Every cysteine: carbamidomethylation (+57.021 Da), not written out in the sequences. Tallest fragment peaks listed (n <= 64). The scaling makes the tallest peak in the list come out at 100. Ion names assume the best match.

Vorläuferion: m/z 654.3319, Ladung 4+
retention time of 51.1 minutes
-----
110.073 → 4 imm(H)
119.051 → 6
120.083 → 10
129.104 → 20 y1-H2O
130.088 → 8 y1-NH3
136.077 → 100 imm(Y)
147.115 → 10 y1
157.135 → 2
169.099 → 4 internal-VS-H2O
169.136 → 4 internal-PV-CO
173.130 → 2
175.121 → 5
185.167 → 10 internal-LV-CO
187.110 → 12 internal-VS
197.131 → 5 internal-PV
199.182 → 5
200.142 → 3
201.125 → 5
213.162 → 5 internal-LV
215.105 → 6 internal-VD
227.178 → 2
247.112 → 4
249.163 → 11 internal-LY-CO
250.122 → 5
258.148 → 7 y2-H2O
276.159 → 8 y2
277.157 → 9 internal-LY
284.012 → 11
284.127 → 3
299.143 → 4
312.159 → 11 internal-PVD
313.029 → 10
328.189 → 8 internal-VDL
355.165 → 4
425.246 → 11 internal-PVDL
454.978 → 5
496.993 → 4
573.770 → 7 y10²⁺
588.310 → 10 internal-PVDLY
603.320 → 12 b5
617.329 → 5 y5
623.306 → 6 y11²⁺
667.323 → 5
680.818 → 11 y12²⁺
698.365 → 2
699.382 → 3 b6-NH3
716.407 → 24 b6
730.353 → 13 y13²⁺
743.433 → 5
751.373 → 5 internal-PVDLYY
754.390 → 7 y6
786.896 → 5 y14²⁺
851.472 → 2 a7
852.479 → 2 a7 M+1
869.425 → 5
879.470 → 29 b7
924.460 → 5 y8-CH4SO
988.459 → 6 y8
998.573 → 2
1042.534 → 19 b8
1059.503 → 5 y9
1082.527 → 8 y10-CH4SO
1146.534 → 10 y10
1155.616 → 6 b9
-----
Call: KYPVDLYYLVDVSASM[Oxidation]HNNIEK [99%]
Theoretical neutral mass: 2613.2785 Da | Explained intensity: 81% | Backbone bonds with an ion: 14 of 21 | Taxon: Homo sapiens | Precursor neutral mass: 2613.298 Da | Order not shown by the fragments: K1-D5, S15-M16, N18-I20

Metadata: Sample from Homo sapiens. The digest was prepared with trypsin. Peptide fragmentation: HCD.